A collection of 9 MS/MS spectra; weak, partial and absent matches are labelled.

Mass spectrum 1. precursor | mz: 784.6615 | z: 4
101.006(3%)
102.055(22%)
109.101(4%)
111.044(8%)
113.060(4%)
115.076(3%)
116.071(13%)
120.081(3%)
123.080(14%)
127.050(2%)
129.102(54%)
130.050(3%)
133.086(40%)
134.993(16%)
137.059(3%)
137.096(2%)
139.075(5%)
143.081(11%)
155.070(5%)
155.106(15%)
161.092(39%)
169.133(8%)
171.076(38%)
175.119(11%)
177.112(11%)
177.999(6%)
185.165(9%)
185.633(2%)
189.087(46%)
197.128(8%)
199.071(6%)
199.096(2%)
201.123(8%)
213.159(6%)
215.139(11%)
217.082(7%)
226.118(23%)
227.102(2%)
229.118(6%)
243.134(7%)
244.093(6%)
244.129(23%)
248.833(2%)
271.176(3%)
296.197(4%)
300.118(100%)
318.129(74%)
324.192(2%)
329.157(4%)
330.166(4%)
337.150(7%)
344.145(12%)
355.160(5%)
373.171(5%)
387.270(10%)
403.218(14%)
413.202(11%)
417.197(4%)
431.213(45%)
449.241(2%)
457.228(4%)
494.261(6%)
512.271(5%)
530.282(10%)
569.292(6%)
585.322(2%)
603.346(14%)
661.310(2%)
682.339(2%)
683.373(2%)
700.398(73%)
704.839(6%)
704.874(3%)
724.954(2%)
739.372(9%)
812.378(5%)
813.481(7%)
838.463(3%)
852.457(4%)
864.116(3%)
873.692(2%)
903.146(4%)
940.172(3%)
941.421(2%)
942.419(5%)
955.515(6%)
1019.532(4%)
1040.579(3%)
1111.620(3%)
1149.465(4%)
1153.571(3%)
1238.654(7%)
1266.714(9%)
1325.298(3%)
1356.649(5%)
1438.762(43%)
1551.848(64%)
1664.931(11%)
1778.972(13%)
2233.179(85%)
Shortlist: {"TSEIVEDKPVEENLIGDRAPELPSEVLR selected as M+1": 0.99}
Peak assignments: b3-H2O = 300.12, y20 = 2233.18, b3 = 318.13, y6 = 700.40, y14 = 1551.85, b2 = 189.09, b4 = 431.21, y13 = 1438.76, a2 = 161.09, b2-H2O = 171.08, int(DK) = 244.13, imm E = 102.06, y5 = 603.35, a4 = 403.22, y16 = 1778.97, int(VED) = 344.15, int(EI-CO) = 215.14, y15 = 1664.93, b4-H2O = 413.20, y1 = 175.12, y3 = 387.27, b5 = 530.28, int(IV-CO) = 185.17, y11 = 1266.71, int(PV-CO) = 169.13, int(PV) = 197.13, int(VE-CO) = 201.12, int(EI) = 243.13, int(SE) = 217.08, y22++ = 1238.65, y7 = 813.48, int(IV) = 213.16, int(VE) = 229.12, int(SE-H2O) = 199.07, int(EN) = 244.09, int(EDK) = 373.17, b12 = 1356.65, b5-H2O = 512.27, int(EDK-H2O) = 355.16, int(SEI) = 330.17, int(IVED) = 457.23, int(GDR) = 329.16, y2-NH3 = 271.18, y6-NH3 = 683.37, int(PE) = 227.10, int(PVEENL) = 682.34

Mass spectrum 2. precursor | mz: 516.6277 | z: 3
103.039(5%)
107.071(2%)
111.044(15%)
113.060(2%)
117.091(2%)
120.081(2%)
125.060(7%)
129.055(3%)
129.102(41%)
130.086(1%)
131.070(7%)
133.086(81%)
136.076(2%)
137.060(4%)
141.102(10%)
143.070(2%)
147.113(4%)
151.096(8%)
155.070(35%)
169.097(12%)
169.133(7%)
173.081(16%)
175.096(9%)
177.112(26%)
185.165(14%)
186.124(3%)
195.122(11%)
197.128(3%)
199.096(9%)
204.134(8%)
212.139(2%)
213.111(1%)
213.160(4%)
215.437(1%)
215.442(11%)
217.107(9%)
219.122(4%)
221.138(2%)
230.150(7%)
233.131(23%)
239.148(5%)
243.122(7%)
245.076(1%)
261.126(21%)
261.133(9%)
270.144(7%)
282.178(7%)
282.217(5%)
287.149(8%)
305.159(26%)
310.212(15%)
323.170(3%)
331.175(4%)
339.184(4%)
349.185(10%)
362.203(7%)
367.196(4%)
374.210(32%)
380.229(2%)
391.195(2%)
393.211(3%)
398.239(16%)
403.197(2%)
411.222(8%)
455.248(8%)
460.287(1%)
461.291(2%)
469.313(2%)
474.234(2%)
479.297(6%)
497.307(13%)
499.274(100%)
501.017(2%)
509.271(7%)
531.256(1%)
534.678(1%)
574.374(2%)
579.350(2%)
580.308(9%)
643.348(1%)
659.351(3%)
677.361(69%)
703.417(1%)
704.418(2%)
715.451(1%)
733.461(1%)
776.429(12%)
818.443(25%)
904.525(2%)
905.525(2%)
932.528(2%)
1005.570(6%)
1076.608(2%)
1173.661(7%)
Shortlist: {"M(ox)LIPATKVPAFSAGK selected as M+1": 0.99}
Peak assignments: y7 = 677.36, y1-H2O = 129.10, b3 = 374.21, a2 = 233.13, b2 = 261.13, int(PATK) = 398.24, b3-CH4SO = 310.21, int(PATKV) = 497.31, y8 = 776.43, y6 = 580.31, y2 = 204.13, int(PAT) = 270.14, y4 = 362.20, y5 = 509.27, y12 = 1173.66, y10 = 1005.57, y7++ = 339.18, y1 = 147.11, b2-CH4SO = 197.13, y2-H2O = 186.12, y7-H2O = 659.35, imm F = 120.08, int(PAFS) = 403.20, y9 isotope = 905.53, b6-CH4SO = 579.35, y9 = 904.53, y11 = 1076.61, int(PAFSA) = 474.23, y1-NH3 = 130.09, b6 = 643.35, int(PAFSAG) = 531.26

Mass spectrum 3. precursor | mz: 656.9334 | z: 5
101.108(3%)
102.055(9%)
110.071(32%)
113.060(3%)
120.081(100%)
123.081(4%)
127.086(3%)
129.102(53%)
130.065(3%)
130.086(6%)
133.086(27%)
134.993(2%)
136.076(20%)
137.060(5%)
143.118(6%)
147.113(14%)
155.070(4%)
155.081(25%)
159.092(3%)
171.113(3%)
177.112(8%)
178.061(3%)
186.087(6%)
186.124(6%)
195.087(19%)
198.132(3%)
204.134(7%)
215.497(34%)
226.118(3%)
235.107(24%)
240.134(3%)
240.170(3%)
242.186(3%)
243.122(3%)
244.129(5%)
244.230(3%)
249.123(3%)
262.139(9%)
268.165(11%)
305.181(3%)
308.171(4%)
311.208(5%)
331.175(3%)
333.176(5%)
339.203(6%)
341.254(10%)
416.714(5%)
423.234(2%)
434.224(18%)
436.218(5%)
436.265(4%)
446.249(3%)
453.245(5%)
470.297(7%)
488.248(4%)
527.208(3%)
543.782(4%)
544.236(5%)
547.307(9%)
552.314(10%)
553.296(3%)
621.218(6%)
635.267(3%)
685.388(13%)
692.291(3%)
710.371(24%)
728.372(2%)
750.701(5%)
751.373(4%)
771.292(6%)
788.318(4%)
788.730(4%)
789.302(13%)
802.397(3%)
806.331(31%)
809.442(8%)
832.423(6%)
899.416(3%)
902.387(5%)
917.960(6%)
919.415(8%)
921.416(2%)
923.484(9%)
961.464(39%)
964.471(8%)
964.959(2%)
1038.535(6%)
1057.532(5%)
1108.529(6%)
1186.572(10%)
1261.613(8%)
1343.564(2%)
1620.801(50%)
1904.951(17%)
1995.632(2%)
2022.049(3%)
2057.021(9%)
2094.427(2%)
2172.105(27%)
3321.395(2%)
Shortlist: {"KLVETNM(ox)EFPGLANVPSHLEFDKNTFTGK selected as M+1": 0.98}
Peak assignments: imm F = 120.08, y1-H2O = 129.10, y14 = 1620.80, b8 = 961.46, imm H = 110.07, y20 = 2172.11, y17 = 1904.95, y1 = 147.11, b6 = 685.39, int(PGL) = 268.17, int(PGLANV) = 552.31, y10 = 1186.57, b3 = 341.25, imm E = 102.06, b4 = 470.30, y2 = 204.13, b19-H2O++ = 1038.54, b9 = 1108.53, b7 = 832.42, y2-H2O = 186.12, y1-NH3 = 130.09, int(PGLA) = 339.20, y9 = 1057.53, int(PGLAN) = 453.25, b7++ = 416.71, y3 = 305.18, b2 = 242.19, a1 = 101.11, y5 = 553.30, y14-NH3++ = 802.40

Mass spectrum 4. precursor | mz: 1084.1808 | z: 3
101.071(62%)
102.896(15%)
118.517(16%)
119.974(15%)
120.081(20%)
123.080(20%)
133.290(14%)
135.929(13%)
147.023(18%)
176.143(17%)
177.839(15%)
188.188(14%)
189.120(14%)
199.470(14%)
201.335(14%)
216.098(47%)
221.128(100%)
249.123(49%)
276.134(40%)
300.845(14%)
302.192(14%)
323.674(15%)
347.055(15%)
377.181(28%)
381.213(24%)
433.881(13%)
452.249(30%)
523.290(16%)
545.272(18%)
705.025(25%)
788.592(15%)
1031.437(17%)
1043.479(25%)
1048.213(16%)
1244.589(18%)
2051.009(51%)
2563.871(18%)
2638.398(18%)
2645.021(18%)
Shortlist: {"TFQSVEAYASDPNPEKLDTINTSM(ox)AAAFSK selected as M+1": 0.60}
Peak assignments: a2 = 221.13, imm Q = 101.07, y19 = 2051.01, b2 = 249.12, y4 = 452.25, b3 = 377.18, y10 = 1043.48, y3 = 381.21, imm F = 120.08, b5-H2O = 545.27, y5 = 523.29

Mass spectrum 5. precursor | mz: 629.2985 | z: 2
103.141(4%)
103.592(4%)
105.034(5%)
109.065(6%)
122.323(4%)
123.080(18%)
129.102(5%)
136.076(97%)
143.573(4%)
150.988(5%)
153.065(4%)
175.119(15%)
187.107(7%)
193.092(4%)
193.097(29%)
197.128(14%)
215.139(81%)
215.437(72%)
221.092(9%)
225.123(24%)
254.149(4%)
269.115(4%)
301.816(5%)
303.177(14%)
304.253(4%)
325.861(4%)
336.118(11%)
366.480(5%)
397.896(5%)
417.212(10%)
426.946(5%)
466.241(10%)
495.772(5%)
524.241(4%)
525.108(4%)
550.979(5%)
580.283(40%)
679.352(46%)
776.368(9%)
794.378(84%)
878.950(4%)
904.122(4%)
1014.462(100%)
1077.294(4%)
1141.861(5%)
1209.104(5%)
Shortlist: {"ELGYDVNYQR selected as M+1": 0.99}
Peak assignments: y8 = 1014.46, imm Y = 136.08, y6 = 794.38, a2 = 215.14, y5 = 679.35, y4 = 580.28, int(GY-CO) = 193.10, b2-H2O = 225.12, y1 = 175.12, y2 = 303.18, int(GYD) = 336.12, y3 = 466.24, int(GY) = 221.09, y6-H2O = 776.37

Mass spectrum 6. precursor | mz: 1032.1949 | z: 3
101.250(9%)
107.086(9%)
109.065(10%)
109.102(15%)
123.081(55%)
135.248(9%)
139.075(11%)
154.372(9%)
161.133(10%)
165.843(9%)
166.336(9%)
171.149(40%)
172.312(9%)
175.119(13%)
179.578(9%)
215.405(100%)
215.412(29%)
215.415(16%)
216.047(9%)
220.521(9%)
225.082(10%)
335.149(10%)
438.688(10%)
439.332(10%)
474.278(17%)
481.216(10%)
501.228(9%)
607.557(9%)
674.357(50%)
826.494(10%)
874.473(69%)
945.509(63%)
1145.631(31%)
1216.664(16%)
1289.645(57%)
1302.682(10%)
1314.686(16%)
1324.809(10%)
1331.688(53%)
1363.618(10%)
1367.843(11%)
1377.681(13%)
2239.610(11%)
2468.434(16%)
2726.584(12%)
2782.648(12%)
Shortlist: {"VVSQADARGEYLSGSQLDALSATVAEGNKR selected as M+2": 0.90}
Peak assignments: y8 = 874.47, y9 = 945.51, b12 = 1289.65, y13 = 1331.69, y6 = 674.36, a2 = 171.15, y11 = 1145.63, y4 = 474.28, y12 = 1216.66, y1 = 175.12

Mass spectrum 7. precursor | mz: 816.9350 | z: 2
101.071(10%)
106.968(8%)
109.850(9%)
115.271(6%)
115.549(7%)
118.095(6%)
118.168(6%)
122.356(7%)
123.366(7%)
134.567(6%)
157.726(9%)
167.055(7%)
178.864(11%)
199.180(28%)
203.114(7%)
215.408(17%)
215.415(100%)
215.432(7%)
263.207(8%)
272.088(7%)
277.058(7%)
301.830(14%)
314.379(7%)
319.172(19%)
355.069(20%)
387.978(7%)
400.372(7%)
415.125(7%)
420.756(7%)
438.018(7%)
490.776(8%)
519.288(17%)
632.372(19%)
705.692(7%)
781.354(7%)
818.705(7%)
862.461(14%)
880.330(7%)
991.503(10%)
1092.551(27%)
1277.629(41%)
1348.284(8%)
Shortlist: {"LIQGQTETEITVGSR selected as M+1": 0.99}
Peak assignments: y12 = 1277.63, a2 = 199.18, y10 = 1092.55, y3 = 319.17, y6 = 632.37, y5 = 519.29, y8 = 862.46, y9 = 991.50, imm Q = 101.07

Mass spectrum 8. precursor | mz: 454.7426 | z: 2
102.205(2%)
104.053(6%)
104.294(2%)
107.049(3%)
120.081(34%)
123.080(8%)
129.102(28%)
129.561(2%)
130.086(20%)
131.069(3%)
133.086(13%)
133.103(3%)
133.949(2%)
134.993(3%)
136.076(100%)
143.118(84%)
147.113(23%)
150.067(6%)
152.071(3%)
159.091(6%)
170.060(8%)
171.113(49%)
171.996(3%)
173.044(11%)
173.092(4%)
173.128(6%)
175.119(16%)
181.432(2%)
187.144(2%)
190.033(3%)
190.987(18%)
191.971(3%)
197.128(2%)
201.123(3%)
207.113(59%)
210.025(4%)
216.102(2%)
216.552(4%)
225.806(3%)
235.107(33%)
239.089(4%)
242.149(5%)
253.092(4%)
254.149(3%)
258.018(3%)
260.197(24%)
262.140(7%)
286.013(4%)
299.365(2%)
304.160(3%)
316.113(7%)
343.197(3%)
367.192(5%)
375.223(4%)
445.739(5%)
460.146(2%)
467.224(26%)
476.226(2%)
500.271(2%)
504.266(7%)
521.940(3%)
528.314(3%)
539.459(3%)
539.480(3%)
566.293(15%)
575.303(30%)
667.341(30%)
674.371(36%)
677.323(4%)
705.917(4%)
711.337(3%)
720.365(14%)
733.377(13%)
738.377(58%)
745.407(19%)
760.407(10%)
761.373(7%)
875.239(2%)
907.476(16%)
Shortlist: {"GLATVYER": 0.90}
Peak assignments: imm Y = 136.08, a2 = 143.12, y6 = 738.38, b2 = 171.11, y5 = 667.34, y3 = 467.22, y1 = 175.12, y4 = 566.29, y6-H2O = 720.37, int(TV-CO) = 173.13, b3 = 242.15, p-H2O++ = 445.74, int(AT) = 173.09, int(TV) = 201.12, b4 = 343.20, y2 = 304.16

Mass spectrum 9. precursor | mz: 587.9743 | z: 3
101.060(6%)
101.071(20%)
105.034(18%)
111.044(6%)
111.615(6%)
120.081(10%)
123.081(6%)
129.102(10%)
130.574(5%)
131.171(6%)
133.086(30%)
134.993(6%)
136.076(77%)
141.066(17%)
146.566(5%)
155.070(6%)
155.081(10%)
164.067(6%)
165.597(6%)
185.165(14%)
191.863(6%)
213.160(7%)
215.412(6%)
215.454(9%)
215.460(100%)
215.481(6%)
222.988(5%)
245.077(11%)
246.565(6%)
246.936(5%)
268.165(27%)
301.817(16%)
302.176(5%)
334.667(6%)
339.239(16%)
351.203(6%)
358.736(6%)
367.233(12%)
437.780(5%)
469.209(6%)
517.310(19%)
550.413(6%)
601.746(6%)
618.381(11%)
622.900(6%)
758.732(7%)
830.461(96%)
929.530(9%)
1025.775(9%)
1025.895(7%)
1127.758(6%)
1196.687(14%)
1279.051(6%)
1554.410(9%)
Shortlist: {"ADYSQPGLVPDTLKEK selected as M+1": 0.85}
Peak assignments: y7 = 830.46, imm Y = 136.08, int(PGL) = 268.17, imm Q = 101.07, y11 = 1196.69, int(PGLV) = 367.23, y5 = 618.38, y1-H2O = 129.10, y8 = 929.53

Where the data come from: Sample from Synechocystis sp. PCC 6803. The enzyme used for digestion was trypsin. The measurements were made on Q Exactive HF. Multiply charged fragments may be listed at their singly charged m/z, since the data were charge-deconvoluted.